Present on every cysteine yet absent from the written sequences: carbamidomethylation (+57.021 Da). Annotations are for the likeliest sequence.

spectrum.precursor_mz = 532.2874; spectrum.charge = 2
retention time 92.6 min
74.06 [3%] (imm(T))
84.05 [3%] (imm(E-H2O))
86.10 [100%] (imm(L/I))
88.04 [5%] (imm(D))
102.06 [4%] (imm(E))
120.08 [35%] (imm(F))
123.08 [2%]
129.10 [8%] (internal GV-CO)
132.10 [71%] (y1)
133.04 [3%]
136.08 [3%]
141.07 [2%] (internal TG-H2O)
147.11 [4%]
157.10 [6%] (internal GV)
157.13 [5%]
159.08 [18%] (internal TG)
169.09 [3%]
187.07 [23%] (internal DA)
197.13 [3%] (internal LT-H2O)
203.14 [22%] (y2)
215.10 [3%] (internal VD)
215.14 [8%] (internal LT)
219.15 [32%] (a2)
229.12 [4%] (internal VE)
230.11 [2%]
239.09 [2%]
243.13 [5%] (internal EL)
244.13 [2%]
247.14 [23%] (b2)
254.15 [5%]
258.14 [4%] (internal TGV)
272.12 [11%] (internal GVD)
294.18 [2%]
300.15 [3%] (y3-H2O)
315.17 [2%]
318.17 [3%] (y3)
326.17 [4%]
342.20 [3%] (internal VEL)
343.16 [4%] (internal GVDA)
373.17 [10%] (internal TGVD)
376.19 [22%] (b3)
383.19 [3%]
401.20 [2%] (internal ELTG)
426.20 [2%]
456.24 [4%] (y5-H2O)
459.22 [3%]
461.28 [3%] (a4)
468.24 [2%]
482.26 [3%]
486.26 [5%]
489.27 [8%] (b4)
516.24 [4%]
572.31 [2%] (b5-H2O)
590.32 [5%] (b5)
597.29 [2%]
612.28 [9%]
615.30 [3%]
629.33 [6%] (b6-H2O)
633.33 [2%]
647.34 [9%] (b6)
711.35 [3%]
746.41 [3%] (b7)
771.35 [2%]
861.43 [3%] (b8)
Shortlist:
1) FVELTGVDAL	confident
Formula: C49H78N10O16 | Matched intensity: 85% | Bonds covered: 8 of 9 | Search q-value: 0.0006 | Species: Giardia intestinalis | Neutral mass: 1062.560 Da | Specificity: one end was not made by the enzyme | Order taken from the database: F1-V2

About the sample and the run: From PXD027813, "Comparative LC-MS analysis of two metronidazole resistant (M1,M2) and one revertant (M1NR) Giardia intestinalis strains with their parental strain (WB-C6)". Source species: Giardia lamblia ATCC 50803. Experimental condition: material: trophozoite cells; medium: TYI-S-33; strain: WB-C6; genotype: parental, metronidazole sensitive. Digestion protease: trypsin. MS instrument: Q Exactive Plus | fragmentation: HCD.